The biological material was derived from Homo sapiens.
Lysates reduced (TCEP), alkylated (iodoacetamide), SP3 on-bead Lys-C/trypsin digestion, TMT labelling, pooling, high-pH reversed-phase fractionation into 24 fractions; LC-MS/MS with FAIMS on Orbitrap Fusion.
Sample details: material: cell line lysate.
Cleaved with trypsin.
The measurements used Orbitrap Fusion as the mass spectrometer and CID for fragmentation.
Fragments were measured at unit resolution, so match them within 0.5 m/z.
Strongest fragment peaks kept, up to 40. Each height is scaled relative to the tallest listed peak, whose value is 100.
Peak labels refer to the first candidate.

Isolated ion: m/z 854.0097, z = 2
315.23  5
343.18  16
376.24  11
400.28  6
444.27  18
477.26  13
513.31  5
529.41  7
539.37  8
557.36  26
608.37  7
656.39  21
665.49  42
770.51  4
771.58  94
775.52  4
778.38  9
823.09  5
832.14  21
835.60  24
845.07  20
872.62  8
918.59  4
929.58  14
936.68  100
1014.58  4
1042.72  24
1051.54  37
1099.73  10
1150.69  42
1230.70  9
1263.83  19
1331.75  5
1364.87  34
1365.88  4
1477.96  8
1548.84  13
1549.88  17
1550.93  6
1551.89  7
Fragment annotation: a1 at 315.23 | b1 at 343.18 | y1 at 376.24 | b2 at 444.27 | y2 at 477.26 | a3 at 529.41 | b3-18 at 539.37 | b3 at 557.36 | y3 at 608.37 | b4 at 656.39 | y4 at 665.49 | b5 at 771.58 | y5 at 778.38 | y6 at 835.60 | precursor-18^2 at 845.07 | b6 at 872.62 | y7-18 at 918.59 | b7 at 929.58 | y7 at 936.68 | a8 at 1014.58 | b8 at 1042.72 | y8 at 1051.54 | b9 at 1099.73 | y9 at 1150.69 | b10 at 1230.70 | y10 at 1263.83 | b11 at 1331.75 | y11 at 1364.87 | y11+i at 1365.88
Candidates:
* [+229.1629]-LTIVDTGIGMTK[+229.1629]	0.50
* [+229.1629]-LTLVDTGIGMTK[+229.1629]	0.50